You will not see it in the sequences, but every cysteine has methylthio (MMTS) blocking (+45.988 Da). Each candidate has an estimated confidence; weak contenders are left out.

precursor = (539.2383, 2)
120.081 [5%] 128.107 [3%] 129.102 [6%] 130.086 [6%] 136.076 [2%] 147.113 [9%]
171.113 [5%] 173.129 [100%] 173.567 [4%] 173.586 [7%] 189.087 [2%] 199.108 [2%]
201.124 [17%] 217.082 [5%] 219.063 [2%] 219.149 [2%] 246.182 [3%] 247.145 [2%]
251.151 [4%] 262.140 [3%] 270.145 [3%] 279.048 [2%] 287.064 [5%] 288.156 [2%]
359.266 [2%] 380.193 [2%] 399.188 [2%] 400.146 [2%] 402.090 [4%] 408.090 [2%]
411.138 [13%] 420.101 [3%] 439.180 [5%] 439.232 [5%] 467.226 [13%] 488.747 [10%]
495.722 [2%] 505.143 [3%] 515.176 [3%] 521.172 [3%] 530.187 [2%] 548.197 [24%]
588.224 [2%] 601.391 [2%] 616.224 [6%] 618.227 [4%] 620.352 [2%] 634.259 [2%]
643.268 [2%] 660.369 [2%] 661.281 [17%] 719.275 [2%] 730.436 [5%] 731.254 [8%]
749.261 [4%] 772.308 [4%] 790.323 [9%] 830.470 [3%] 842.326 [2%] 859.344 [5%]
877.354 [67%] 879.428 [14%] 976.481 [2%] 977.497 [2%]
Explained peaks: 129.102 is y1-H2O, 130.086 is y1-NH3, 147.113 is y1, 173.129 is a2, 189.087 is internal SE-CO, 201.124 is b2, 217.082 is internal SE, 251.151 is internal LH, 262.140 is y2, 270.145 is b3-H2O, 287.064 is internal HC, 288.156 is b3, 380.193 is internal ELH, 399.188 is b4-H2O, 400.146 is internal LHC, 402.090 is internal HCD, 411.138 is y3, 439.180 is y7 2+, 467.226 is internal SELH, 495.722 is y8 2+, 515.176 is internal LHCD, 530.187 is y4-H2O, 548.197 is y4, 643.268 is y5-H2O, 661.281 is y5, 772.308 is y6-H2O, 790.323 is y6, 859.344 is y7-H2O, 877.354 is y7
ID: SLSELHCDK
Posterior probability: 0.99
Chemical formula: C43H72N12O16S2 | Theoretical neutral mass: 1076.4631 Da | Error: -0.9 ppm | Matched intensity: 72% | Cleavages seen: 8 of 8 | Neutral mass: 1076.462 Da | Cleavage: one end was not made by the enzyme | Residues whose order the peaks leave open: none

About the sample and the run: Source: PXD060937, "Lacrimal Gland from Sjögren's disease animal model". The sample analysed here came from Mus musculus. Sample details: material: lacrimal gland; strain: NOR/LtJ (NOD-derived); health: Sjögren's disease model (dry eye); time: 38 weeks of age; extract: urea lysate, S-Trap tryptic digest. The sample was digested using trypsin. Tandem mass spectra were obtained on Orbitrap Fusion ETD by means of HCD fragmentation.